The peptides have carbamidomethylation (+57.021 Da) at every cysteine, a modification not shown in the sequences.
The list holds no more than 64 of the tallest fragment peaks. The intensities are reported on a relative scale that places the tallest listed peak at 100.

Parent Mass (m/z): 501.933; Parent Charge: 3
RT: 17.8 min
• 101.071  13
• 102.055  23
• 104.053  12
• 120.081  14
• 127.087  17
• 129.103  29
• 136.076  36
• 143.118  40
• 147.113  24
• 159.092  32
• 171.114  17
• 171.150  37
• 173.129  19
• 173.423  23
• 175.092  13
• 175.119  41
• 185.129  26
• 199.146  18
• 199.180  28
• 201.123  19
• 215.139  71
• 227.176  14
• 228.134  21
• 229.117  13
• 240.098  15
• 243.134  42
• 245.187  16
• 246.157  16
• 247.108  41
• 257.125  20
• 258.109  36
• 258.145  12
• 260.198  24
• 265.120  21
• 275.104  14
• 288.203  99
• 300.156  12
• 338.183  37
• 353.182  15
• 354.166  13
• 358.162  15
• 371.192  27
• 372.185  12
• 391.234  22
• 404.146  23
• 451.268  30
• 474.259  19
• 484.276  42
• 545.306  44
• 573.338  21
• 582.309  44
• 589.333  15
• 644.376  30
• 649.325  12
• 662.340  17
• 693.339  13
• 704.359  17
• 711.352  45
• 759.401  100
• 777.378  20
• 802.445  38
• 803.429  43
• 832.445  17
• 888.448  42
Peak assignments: 545.31 (y5); 159.09 (imm(W)); 129.10 (y1-H2O); 147.11 (y1); 102.06 (imm(E)); 832.45 (y7); 101.07 (imm(Q)); 372.19 (y3-NH3)
Candidates:
#1 DKEVISTWGVQNK: 90%
Theoretical neutral mass: 1502.7729 Da | Matched intensity: 11%

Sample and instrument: Sample species: Arabidopsis thaliana. The sample: strain: T87 cell line; material: cultured cells; genotype: stably expressing 3xFLAG-10xHis-NRPE1 and GFP; extract: anti-FLAG affinity purified Pol V complex; medium: JPL3 medium. Peptides were produced with trypsin as the protease. Spectra were recorded on Q Exactive using HCD fragmentation.